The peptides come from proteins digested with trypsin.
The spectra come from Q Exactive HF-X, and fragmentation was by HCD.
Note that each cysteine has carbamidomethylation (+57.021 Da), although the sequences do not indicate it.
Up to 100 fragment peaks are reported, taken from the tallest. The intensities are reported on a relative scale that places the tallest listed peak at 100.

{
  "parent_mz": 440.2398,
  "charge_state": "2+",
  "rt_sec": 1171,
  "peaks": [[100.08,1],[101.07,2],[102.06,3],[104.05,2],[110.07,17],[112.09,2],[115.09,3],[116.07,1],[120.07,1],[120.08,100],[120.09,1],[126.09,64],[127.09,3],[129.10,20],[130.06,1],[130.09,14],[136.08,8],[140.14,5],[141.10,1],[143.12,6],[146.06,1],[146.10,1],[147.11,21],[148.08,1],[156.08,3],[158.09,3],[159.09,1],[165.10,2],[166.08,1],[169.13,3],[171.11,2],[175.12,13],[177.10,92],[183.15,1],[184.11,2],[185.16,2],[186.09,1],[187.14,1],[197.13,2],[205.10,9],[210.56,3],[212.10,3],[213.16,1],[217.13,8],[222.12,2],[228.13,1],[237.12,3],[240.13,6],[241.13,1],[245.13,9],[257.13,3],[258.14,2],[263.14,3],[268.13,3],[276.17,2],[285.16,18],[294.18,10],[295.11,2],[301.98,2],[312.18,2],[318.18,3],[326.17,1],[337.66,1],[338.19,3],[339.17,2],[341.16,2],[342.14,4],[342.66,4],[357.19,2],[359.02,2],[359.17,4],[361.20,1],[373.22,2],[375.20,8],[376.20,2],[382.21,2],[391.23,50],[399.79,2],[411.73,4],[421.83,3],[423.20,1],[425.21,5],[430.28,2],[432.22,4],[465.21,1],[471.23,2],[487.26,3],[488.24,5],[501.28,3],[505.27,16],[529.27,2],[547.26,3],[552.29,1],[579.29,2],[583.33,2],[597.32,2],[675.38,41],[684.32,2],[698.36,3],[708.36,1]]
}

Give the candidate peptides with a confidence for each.
GFK(+42.01)NPFK (0.99)

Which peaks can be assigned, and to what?
147.11 y1
294.18 y2
391.23 y3
505.27 y4
675.38 y5
338.19 y5++
411.73 y6++
205.10 b2
375.20 b3
245.13 b4++
129.10 y1-H2O
130.09 y1-NH3
276.17 y2-H2O
373.22 y3-H2O
487.26 y4-H2O
488.24 y4-NH3
357.19 b3-H2O
471.23 b4-H2O
177.10 a2
184.11 NP-CO internal
212.10 NP internal
285.16 K(+42.01)N internal
318.18 FK(+42.01) internal
359.17 NPF internal
382.21 K(+42.01)NP internal
432.22 FK(+42.01)N internal
529.27 FK(+42.01)NP internal
120.08 immonium F
126.09 immonium K(ac)-NH3
143.12 immonium K(ac)

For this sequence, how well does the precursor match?
The calculated m/z comes out at 440.2398, for an error of 0.0 ppm.